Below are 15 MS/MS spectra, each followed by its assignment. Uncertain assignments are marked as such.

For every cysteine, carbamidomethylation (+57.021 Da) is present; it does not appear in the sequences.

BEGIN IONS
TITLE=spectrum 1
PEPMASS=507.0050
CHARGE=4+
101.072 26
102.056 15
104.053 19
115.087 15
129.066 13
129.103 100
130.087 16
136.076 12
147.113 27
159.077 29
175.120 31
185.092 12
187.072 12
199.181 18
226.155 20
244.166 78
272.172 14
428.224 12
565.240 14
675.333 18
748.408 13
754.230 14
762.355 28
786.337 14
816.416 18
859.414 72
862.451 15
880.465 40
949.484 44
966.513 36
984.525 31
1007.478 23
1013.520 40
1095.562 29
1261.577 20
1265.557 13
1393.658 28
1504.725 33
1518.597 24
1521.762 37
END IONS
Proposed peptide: RKPPTANN(deam)SQAPSTNSEPK - 60%; or RKPPTAN(deam)NSQAPSTNSEPK - 20%; or RKPPTANNSQ(deam)APSTNSEPK - 5%
The fragments leave the site open.
Precursor neutral mass: 2023.991 Da
Fragment annotation (first sequence): 101.072: imm. Q, 102.056: imm. E, 129.103: y1-18, 130.087: y1-17, 147.113: y1, 226.155: y2-18, 244.166: y2, 675.333: y6, 748.408: b7-17, 859.414: y8, 862.451: b8-18, 880.465: b8, 949.484: b9-18, 1095.562: b10

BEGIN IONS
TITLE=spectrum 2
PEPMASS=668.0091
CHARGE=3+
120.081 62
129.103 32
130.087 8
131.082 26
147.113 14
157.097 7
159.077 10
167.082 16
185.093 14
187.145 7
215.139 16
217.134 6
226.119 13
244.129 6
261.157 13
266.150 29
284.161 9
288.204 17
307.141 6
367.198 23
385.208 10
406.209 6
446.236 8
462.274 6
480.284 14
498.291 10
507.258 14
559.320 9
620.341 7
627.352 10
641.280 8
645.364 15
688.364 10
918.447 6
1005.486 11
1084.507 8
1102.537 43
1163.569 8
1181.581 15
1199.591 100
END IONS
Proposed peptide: AAP(ox)SVTLFPPSSEELQANK - 30%
Precursor neutral mass: 2001.005 Da
Fragment annotation: 120.081: imm. F, 129.103: y1-18, 130.087: y1-17, 131.082: y2^2+, 147.113: y1, 157.097: int(AP(ox)-28), 185.093: int(AP(ox)), 187.145: int(TL-28), 215.139: int(TL), 244.129: y2-17, 261.157: y2, 918.447: y8, 1005.486: y9, 1102.537: y10, 1181.581: y11-18, 1199.591: y11

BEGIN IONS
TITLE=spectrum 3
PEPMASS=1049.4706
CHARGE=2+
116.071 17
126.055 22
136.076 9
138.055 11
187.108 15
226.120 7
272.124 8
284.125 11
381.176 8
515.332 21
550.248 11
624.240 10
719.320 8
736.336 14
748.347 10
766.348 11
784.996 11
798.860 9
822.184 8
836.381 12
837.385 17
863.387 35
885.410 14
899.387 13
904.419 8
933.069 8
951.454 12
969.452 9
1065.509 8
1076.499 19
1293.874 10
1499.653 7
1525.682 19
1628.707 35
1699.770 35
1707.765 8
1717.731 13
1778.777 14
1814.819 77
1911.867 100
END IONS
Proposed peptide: ADPPPEESQAPQAQTAAAEAP with a sodium ion in place of a proton (+21.982 Da) (unlocalised) - 40%
Precursor neutral mass: 2096.927 Da
Fragment annotation: 116.071: y1, 187.108: y2, 226.120: int(PQ), 284.125: b3, 381.176: b4, 550.248: int(PPPEE), 1076.499: y11, 1699.770: y17-18, 1814.819: y18

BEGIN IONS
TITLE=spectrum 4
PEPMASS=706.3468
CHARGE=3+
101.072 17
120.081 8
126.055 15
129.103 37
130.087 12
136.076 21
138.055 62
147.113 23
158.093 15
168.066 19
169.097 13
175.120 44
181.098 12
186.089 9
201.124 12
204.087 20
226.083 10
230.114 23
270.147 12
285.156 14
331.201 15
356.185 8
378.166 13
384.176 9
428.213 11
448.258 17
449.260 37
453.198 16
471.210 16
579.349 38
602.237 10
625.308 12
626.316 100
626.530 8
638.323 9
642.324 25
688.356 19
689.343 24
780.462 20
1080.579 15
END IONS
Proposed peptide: QNAPPKGTDTQTPAVLS(ph)PSK - 50%
Precursor neutral mass: 2116.019 Da
Fragment annotation: 101.072: a1, 129.103: y1-18, 130.087: y1-17, 147.113: y1, 226.083: b2-17, 331.201: y3, 780.462: y8-98

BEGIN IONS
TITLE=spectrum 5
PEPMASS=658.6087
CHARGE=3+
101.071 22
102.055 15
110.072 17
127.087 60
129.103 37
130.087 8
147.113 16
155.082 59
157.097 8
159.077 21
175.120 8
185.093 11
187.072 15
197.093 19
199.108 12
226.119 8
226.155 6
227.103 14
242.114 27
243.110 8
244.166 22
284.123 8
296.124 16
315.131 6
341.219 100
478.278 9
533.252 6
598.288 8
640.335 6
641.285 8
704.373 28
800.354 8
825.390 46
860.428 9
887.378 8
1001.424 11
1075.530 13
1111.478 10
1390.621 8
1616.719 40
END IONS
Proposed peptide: GPSPEGSSSTESS(ph)PEHPPK - 55%; or GPSPEGSSSTES(ph)SPEHPPK - 20%; or GPSPEGSS(ph)STESSPEHPPK - 10%; or GPSPEGS(ph)SSTESSPEHPPK - 10%
The fragments leave the site open.
Precursor neutral mass: 1972.804 Da
Fragment annotation (first sequence): 102.055: imm. E, 110.072: imm. H, 127.087: a2, 129.103: y1-18, 130.087: y1-17, 147.113: y1, 155.082: b2, 157.097: int(PS-28), 159.077: int(EG-28), 185.093: int(PS), 187.072: int(EG), 199.108: int(PE-28), 226.155: y2-18, 227.103: int(PE), 242.114: b3, 244.166: y2, 284.123: int(PEG), 341.219: y3, 478.278: y4, 704.373: y6, 860.428: y8-98, 887.378: b10

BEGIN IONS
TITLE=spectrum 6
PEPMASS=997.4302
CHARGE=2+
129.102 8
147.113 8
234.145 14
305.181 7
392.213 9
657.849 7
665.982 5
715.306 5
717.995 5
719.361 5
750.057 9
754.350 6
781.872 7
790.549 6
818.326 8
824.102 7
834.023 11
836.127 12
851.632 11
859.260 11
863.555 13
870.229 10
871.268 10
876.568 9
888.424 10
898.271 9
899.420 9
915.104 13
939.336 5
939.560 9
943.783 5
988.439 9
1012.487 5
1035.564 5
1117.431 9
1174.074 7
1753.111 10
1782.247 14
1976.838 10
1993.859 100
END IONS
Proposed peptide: unknown
Precursor neutral mass: 1992.846 Da

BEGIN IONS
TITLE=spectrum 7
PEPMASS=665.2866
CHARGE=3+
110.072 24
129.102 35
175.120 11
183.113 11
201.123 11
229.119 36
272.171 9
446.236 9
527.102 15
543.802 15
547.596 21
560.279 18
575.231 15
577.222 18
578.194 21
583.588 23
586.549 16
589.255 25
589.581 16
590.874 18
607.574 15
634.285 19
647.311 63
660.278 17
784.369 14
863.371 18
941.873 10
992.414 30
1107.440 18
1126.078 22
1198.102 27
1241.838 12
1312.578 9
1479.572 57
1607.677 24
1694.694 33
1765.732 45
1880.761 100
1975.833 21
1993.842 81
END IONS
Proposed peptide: no peptide assigned
Precursor neutral mass: 1992.838 Da

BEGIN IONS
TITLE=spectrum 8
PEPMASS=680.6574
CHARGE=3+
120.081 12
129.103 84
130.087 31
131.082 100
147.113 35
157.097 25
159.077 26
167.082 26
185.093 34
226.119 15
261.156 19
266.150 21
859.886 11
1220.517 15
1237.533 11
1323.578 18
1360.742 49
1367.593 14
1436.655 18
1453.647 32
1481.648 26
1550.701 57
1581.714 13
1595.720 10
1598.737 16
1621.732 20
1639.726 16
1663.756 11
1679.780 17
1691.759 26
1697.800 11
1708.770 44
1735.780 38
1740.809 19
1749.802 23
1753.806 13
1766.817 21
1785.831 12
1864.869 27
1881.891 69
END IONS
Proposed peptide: FLSPGSSRQCGASDGGGGVSR selected as M+1 - 30%
Precursor neutral mass: 2038.950 Da (M+1 peak)
Fragment annotation: 120.081: imm. F, 261.156: b2, 1621.732: b17, 1691.759: y18

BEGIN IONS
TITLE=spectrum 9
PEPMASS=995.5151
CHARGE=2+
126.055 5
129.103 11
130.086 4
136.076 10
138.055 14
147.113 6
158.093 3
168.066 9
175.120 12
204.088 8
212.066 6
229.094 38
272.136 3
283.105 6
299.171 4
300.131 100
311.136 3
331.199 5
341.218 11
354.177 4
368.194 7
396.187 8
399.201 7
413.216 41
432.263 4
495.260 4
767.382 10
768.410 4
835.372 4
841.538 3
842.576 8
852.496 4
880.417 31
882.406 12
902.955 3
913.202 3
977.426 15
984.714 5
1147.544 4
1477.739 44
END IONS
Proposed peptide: NNALVPGTIQVN(deam)GHGGQPSK selected as M+1 - 80%
Precursor neutral mass: 1989.016 Da (M+1 peak)
Fragment annotation: 129.103: y1-18, 130.086: y1-17, 147.113: y1, 212.066: b2-17, 229.094: b2, 272.136: a3, 283.105: b3-17, 299.171: int(NAL), 300.131: b3, 331.199: y3, 341.218: int(IQV), 396.187: b4-17, 413.216: b4, 495.260: b5-17, 767.382: y8, 882.406: y9, 1477.739: y15

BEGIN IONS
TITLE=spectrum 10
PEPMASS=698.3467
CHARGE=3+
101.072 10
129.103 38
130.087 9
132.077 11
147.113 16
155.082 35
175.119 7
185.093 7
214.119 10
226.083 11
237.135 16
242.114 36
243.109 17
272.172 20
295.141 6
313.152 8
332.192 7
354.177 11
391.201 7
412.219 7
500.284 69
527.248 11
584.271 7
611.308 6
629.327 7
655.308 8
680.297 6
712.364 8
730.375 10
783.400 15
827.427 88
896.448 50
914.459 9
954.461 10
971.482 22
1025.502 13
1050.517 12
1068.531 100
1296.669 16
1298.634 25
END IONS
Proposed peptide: NQKPSQ(deam)VNGAPGSPTEPAGQK - 70%; or NQKPSQVN(deam)GAPGSPTEPAGQK - 20%
The fragments leave the site open.
Precursor neutral mass: 2092.018 Da
Fragment annotation (first sequence): 101.072: imm. Q, 129.103: y1-18, 130.087: y1-17, 147.113: y1, 155.082: int(PG), 185.093: int(PS), 214.119: int(VN), 226.083: b2-17, 242.114: int(PGS), 243.109: b2, 313.152: int(APGS), 332.192: y3, 354.177: b3-17, 500.284: y5, 527.248: int(PSQ(deam)VN), 584.271: int(PSQ(deam)VNG), 629.327: y6, 712.364: y7-18, 730.375: y7, 783.400: b7, 827.427: y8, 896.448: y9-18, 914.459: y9, 954.461: b9, 971.482: y10, 1025.502: b10, 1050.517: y11-18, 1068.531: y11

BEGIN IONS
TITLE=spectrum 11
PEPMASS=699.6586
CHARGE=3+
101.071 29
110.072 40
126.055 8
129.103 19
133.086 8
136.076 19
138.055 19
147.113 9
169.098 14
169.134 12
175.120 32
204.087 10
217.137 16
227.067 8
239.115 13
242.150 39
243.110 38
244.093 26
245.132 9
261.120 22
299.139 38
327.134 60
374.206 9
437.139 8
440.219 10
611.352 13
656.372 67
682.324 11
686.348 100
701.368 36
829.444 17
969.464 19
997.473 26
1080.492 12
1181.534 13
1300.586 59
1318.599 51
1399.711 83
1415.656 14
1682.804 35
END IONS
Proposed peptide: unassigned
Precursor neutral mass: 2095.954 Da

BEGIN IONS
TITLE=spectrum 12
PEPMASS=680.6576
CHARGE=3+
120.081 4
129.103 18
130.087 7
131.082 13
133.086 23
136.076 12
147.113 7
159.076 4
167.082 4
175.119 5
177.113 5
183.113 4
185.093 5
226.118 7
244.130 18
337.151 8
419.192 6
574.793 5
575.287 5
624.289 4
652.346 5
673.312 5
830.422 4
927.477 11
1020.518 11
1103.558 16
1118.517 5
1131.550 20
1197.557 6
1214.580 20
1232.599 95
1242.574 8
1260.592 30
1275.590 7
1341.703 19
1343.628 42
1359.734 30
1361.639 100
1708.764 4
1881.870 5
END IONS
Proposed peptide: TGMESLTVTPCSKASANQR selected as M+2 - 30%; or TGMESLTVTPCSKASAN(deam)QR selected as M+1 - 10%; or TGMESLTVTPCSKASANQ(deam)R selected as M+1 - 5%
The extra dalton could be deamidation or an isotope peak.
Precursor neutral mass: 2038.951 Da (M+2 peak)
Fragment annotation (first sequence): 131.082: a2, 159.076: b2, 175.119: y1, 575.287: y5, 1118.517: y10

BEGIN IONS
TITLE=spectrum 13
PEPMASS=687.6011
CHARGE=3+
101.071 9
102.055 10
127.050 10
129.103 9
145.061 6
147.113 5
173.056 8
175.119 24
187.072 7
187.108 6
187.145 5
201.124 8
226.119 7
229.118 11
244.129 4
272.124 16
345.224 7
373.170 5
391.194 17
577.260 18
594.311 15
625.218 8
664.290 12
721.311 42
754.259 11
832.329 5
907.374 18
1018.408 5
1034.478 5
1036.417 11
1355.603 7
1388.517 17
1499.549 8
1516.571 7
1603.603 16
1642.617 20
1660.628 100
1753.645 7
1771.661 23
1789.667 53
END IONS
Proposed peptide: GDVEGSQSQDEGEGSGESER plus a sodium ion in place of a proton (+21.982 Da), site not determined - 90%
Precursor neutral mass: 2059.781 Da
Fragment annotation: 101.071: imm. Q, 102.055: imm. E, 145.061: a2, 173.056: b2, 175.119: y1, 187.072: int(EG), 201.124: int(VE-28), 229.118: int(VE), 244.129: a3, 272.124: b3, 373.170: int(VEGS), 391.194: y3, 577.260: y5, 664.290: y6, 721.311: y7, 907.374: y9, 1018.408: y10-18, 1036.417: y10, 1388.517: y13, 1499.549: y14-17, 1516.571: y14, 1603.603: y15, 1642.617: y16-18, 1660.628: y16, 1771.661: y17-18, 1789.667: y17

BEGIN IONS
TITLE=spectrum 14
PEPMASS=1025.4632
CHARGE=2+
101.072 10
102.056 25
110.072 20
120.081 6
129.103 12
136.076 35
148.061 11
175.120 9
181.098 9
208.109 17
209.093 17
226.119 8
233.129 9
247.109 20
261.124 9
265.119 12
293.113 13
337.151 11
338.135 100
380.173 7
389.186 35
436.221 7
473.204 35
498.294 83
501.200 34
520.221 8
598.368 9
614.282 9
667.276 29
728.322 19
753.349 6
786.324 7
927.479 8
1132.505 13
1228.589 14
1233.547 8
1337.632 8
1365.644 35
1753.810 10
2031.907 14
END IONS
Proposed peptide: QPEYLDATGGTLHPYQME - 90%
Elemental formula: C90H132N22O31S
Precursor neutral mass: 2048.912 Da
Cleavage: one end was not made by the enzyme
Fragment annotation: 101.072: a1, 102.056: imm. E, 110.072: imm. H, 136.076: imm. Y, 148.061: y1, 208.109: b2-18, 209.093: b2-17, 226.119: b2, 233.129: int(PY-28), 261.124: int(PY), 265.119: int(EY-28), 293.113: int(EY), 337.151: b3-18, 338.135: b3-17, 501.200: b4-17, 520.221: int(PYQM), 614.282: b5-17, 667.276: y5, 728.322: b6-18, 786.324: y6-18, 1132.505: y10, 1228.589: b12-18, 1233.547: y11, 1365.644: b13-18, 1753.810: b16-18

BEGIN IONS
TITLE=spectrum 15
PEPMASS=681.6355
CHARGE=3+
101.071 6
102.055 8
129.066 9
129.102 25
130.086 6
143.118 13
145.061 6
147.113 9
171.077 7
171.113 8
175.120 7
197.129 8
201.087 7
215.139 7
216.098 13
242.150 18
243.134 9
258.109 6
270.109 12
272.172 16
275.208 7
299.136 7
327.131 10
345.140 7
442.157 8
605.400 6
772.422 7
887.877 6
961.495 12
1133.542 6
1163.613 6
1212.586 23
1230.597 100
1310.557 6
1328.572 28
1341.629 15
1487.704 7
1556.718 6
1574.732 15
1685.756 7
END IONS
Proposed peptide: AGLESGAEPGDGDS(ph)DTTKKK - 90%
Elemental formula: C79H132N23O38P
Precursor neutral mass: 2041.885 Da
Fragment annotation: 101.071: a2, 102.055: imm. E, 129.066: b2, 129.102: y1-18, 130.086: y1-17, 143.118: int(GL-28), 145.061: int(SG), 147.113: y1, 171.113: int(GL), 201.087: int(AE), 215.139: int(LE-28), 216.098: int(SGA), 242.150: b3, 243.134: int(LE), 258.109: int(GAE), 270.109: int(PGD), 275.208: y2, 327.131: int(PGDG), 345.140: int(ESGA), 442.157: int(PGDGD), 605.400: y5, 961.495: y9-98, 1133.542: y11-98, 1230.597: y12-98, 1310.557: y12-18, 1328.572: y12, 1487.704: y15-98, 1574.732: y16-98

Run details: Derived from Homo sapiens. Proteins were digested with trypsin. The peptides were measured on Q Exactive. Processing: isotope clusters collapsed and converted to charge 1; other peaks left as measured.